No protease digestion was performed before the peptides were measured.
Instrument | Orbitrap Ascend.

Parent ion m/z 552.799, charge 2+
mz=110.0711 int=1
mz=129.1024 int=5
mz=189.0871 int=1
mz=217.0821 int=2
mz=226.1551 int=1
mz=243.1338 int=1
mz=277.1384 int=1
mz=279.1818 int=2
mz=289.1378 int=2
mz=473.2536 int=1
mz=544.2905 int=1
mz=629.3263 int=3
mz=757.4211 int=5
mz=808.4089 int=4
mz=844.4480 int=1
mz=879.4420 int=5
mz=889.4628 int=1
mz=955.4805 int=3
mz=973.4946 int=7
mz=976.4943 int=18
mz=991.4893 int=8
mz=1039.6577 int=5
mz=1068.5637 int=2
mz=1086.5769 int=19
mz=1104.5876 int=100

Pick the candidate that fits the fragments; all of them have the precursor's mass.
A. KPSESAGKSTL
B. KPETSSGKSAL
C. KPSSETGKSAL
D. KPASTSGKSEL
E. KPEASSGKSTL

D; KPASTSGKSEL. Looking at matched b and y ions, we get 4 for A, 4 for B, 4 for C, 8 for D and 4 for E.

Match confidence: very strong, 99%
Matched peaks: y8 808.41 | y9 879.44 | y10 976.49 | b2 226.16 | b7 629.33 | b8 757.42 | b9 844.45 | b10 973.49 | y2-H2O 243.13 | b3-H2O 279.18 | b10-H2O 955.48 | precursor-NH3²⁺ 544.29 | precursor 1104.59